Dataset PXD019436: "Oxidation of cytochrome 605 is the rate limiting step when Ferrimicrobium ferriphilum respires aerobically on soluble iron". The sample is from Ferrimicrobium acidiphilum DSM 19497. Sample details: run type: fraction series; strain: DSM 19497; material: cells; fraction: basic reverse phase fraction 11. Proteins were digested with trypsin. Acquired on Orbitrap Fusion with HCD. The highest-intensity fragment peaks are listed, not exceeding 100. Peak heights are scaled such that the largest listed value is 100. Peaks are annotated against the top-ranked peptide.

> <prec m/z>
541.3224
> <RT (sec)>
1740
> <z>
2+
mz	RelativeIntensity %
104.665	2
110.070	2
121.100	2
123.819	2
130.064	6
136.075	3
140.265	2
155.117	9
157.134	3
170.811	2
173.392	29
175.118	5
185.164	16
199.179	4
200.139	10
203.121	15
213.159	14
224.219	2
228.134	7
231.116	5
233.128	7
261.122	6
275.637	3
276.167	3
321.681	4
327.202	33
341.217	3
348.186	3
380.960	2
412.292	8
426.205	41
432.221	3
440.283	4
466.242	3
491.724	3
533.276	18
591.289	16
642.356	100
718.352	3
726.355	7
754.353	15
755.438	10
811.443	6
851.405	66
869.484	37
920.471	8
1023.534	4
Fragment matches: 432.22 = y3, 642.36 = y5, 321.68 = y5++, 755.44 = y6, 869.48 = y7, 213.16 = b2, 327.20 = b3, 440.28 = b4, 185.16 = a2, 412.29 = a4, 341.22 = internal LNI
Top hit: VLNIPLREQ
Chance of being right: 95%
Molecular formula: C48H84N14O14 | Monoisotopic mass: 1080.6291 Da | Share of listed intensity explained: 42% | Backbone bonds with an ion: 4 of 8 | Specificity: one end was not made by the enzyme | Order not shown by the fragments: V1-L2, P5-L6, R7-Q9